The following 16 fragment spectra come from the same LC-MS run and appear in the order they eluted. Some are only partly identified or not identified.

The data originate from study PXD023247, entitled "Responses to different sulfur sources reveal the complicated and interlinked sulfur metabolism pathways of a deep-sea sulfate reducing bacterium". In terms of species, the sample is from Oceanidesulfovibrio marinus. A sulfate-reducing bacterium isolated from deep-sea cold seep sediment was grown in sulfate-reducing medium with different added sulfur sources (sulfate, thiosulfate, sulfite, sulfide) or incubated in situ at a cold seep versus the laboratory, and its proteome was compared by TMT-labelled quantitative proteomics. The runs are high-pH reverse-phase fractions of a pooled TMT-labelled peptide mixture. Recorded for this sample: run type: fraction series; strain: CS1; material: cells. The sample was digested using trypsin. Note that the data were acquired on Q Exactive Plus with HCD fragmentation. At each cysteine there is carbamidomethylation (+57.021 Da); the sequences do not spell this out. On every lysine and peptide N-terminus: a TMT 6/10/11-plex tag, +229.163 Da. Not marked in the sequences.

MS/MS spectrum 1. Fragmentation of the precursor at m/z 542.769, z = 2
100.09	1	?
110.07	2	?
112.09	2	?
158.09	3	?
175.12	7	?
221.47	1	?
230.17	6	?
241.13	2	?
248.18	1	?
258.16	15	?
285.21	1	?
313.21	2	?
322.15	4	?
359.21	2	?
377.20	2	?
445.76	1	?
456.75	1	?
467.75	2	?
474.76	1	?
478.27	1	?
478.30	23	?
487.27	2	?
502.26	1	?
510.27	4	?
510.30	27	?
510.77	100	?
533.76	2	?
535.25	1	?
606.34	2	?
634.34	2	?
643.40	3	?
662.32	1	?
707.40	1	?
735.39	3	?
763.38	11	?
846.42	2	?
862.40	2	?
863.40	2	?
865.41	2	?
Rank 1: unidentified

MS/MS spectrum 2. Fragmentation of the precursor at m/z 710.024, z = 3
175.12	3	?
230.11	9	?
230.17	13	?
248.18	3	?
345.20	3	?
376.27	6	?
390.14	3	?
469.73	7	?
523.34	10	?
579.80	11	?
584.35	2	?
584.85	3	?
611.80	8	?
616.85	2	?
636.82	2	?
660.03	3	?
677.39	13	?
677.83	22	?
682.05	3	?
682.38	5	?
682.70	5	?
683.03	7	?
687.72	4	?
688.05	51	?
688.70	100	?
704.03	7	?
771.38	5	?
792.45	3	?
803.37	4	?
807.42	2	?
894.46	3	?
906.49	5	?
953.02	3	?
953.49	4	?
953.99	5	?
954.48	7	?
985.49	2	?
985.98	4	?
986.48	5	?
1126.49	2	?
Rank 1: no confident match

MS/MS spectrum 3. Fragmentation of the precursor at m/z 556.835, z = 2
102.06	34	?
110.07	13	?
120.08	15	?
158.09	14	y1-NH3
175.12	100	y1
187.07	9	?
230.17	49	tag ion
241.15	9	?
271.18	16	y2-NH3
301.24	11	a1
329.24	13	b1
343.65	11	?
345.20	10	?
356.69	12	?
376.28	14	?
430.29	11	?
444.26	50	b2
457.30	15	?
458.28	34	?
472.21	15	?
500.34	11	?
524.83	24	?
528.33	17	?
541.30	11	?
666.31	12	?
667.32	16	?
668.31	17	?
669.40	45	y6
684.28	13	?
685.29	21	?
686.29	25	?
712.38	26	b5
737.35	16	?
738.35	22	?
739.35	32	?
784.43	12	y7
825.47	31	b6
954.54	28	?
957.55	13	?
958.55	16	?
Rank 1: VDNPGLIR - 80%; alternatively anything else - 20%

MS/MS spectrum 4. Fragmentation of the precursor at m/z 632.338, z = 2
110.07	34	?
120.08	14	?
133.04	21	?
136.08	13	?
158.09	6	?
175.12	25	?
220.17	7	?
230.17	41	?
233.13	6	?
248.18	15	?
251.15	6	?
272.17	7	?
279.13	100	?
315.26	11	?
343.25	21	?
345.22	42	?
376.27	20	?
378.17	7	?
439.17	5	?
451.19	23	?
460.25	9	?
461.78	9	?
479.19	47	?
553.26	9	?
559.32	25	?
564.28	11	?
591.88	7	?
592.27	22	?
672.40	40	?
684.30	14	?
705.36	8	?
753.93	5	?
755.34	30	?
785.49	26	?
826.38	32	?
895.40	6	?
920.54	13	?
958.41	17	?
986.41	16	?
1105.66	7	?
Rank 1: unidentified

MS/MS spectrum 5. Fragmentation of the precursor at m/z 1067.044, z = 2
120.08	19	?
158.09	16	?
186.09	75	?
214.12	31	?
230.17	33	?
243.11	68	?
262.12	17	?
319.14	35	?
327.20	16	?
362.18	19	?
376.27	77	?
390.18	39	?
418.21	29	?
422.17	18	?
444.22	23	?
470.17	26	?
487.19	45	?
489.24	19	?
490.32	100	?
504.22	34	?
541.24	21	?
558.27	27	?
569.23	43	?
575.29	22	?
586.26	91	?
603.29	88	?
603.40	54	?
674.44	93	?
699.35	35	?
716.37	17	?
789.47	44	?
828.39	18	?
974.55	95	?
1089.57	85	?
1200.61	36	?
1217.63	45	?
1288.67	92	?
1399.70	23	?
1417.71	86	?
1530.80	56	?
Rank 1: unidentified

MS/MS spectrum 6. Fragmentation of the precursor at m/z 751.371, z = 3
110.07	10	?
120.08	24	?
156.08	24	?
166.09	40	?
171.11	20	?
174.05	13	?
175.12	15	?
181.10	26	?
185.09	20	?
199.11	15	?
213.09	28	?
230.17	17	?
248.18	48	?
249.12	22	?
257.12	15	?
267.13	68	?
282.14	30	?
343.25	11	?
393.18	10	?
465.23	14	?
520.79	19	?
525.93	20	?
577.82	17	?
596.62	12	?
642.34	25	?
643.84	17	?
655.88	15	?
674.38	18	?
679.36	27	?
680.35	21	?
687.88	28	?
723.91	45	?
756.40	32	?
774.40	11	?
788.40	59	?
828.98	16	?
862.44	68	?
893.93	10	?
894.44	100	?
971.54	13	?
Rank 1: no confident match

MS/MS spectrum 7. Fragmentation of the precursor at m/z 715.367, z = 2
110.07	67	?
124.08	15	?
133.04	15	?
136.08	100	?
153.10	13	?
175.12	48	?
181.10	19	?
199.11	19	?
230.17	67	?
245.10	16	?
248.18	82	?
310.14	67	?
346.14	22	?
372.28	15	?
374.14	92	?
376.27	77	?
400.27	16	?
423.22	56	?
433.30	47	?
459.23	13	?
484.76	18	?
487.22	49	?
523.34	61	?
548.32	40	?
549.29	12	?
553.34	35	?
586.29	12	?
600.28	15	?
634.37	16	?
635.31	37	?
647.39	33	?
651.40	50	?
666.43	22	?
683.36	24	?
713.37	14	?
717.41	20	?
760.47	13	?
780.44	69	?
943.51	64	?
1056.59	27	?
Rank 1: unknown

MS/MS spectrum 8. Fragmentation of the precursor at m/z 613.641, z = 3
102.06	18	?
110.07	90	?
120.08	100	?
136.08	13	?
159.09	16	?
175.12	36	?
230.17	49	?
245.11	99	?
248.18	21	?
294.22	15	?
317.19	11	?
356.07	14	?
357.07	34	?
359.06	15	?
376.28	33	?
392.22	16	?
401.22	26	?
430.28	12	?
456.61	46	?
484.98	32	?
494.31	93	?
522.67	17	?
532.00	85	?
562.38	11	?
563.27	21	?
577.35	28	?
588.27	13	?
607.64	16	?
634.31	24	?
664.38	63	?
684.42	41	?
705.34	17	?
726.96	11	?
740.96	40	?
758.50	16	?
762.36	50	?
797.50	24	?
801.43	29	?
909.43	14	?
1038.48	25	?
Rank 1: unknown

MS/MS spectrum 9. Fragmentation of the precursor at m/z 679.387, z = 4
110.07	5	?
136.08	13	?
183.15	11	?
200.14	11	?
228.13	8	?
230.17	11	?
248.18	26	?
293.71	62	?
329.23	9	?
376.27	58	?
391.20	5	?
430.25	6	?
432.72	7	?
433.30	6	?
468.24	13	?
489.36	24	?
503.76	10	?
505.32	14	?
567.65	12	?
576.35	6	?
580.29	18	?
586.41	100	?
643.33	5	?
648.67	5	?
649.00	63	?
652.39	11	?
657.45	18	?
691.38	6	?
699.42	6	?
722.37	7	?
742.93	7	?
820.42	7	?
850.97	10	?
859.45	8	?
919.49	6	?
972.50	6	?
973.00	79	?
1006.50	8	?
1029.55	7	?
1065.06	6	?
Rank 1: no peptide assigned
Seems to contain ions of: ESYSPAAAIVEDAEK [z=3] - y1 376.27, y2 505.32, y3 576.35, y4 691.38, y5 820.42, y6 919.49, b8 1006.50

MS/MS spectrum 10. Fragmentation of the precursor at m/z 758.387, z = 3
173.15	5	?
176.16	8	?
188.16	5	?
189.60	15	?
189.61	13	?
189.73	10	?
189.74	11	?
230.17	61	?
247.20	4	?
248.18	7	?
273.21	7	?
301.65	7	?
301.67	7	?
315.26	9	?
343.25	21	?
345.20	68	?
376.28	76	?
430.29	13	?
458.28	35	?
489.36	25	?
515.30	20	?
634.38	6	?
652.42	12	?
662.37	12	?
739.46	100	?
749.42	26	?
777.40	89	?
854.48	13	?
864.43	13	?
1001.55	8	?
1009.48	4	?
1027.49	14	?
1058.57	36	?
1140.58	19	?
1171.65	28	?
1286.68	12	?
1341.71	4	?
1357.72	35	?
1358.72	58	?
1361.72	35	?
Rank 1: unidentified
Seems to contain ions of: DLGFDSYLK [z=2] - y1 376.28, b2 458.28, y2 489.36, b3 515.30, y3 652.42, b4 662.37, y4 739.46, b5 777.40, y5 854.48, b6 864.43, y6 1001.55, b7 1027.49, y7 1058.57, b8 1140.58, y8 1171.65

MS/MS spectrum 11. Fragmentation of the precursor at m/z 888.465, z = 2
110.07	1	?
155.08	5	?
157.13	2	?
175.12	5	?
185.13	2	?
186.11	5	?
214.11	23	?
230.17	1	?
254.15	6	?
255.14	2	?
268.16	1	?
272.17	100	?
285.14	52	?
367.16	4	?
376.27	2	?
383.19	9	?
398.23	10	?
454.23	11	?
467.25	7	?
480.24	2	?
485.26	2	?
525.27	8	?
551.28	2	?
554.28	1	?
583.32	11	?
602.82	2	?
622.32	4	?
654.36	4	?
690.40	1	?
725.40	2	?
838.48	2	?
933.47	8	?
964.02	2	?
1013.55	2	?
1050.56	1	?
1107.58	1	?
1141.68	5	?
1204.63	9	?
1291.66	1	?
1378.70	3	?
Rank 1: no peptide assigned

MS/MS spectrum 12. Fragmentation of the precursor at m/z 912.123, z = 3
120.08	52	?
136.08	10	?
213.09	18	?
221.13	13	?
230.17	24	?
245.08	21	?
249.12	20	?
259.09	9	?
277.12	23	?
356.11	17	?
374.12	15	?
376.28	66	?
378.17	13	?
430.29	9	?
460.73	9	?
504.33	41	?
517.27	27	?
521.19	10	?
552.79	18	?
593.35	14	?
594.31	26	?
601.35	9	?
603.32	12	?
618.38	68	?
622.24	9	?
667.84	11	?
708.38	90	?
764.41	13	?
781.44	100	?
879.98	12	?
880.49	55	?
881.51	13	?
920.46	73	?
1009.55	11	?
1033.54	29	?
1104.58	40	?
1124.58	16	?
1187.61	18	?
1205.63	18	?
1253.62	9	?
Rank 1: no peptide assigned

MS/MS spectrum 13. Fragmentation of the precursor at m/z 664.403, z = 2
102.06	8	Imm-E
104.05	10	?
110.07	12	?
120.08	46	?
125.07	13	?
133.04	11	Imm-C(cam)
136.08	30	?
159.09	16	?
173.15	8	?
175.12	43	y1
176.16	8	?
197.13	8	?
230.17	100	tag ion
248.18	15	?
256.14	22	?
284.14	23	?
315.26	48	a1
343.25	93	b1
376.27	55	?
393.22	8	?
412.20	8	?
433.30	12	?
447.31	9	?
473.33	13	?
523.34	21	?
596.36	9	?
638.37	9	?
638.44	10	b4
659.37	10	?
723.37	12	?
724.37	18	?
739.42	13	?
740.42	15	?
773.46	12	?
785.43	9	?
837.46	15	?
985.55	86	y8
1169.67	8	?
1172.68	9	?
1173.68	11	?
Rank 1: LPVVLCLER - 45%; alternatively anything else - 55%

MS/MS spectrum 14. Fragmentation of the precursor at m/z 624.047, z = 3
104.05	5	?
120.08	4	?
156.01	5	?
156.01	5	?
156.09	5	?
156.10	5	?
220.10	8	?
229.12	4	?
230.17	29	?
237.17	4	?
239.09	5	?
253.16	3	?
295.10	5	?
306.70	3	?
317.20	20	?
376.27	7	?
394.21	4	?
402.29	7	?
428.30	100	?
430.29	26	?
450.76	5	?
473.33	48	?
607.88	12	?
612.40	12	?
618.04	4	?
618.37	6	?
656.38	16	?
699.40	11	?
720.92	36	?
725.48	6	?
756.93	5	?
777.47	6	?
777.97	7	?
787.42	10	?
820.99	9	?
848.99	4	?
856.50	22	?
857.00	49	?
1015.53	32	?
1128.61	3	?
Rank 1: not identified

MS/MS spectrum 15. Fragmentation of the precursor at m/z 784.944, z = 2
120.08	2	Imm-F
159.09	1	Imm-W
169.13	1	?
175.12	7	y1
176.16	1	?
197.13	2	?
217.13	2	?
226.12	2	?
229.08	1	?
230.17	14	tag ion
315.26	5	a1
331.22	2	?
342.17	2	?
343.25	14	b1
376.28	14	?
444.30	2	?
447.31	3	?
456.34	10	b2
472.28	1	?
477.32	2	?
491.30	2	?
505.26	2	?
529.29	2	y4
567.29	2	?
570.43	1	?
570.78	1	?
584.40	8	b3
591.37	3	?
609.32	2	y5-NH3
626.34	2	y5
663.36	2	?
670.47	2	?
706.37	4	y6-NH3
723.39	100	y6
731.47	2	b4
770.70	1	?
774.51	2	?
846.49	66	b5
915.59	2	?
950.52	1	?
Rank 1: LLQFDPPPAWR - 99%
From protein: Cell shape-determining protein MreC (mreC, A0ABX6NH33); Protein positions: 105-115; Taxon: Oceanidesulfovibrio marinus

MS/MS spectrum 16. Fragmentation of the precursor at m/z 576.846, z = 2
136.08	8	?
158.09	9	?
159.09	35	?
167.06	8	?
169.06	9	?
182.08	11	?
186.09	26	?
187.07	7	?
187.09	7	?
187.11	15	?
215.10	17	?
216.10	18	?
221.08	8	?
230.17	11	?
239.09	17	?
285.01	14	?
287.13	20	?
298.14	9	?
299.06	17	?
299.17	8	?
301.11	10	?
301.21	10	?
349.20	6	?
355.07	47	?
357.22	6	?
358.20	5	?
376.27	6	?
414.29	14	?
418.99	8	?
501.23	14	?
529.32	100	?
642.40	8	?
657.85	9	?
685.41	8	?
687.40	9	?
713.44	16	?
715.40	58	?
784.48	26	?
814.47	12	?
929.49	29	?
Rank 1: unassigned